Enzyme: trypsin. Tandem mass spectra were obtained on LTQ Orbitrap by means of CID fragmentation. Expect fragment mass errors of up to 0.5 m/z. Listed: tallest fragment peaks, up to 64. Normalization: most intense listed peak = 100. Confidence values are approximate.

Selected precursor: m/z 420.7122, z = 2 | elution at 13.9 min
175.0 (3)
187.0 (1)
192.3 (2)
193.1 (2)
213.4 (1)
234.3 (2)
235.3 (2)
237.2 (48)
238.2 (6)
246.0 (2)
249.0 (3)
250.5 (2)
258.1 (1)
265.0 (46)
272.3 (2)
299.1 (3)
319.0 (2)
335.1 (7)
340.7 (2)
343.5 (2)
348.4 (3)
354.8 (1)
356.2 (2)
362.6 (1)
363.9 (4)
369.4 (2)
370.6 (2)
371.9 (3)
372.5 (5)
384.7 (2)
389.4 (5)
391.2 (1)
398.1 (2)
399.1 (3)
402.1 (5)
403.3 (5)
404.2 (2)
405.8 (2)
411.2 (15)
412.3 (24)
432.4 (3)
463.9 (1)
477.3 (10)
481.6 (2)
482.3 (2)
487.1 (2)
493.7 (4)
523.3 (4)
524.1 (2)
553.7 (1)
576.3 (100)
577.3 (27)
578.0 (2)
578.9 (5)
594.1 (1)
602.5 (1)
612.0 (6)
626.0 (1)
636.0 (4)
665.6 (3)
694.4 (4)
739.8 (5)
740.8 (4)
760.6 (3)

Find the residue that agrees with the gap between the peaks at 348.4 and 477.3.
A difference of 128.9 is observed; it matches glutamate (E), residue mass 129.0.

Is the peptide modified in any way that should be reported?
Modifications to report: none.

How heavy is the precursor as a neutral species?
(m/z − 1.00728) × 2 = 839.410 Da.

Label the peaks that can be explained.
a2 237.2, b2 265.0, y3 348.4, y4 477.3, y5 576.3, y5 13C 577.3, b6 694.4

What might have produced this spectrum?
1) TYVENSK, confident

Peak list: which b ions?
b2 and b6.

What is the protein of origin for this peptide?
Sciellin (SCEL, O95171), residues 583 to 589.

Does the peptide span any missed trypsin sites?
Zero missed sites.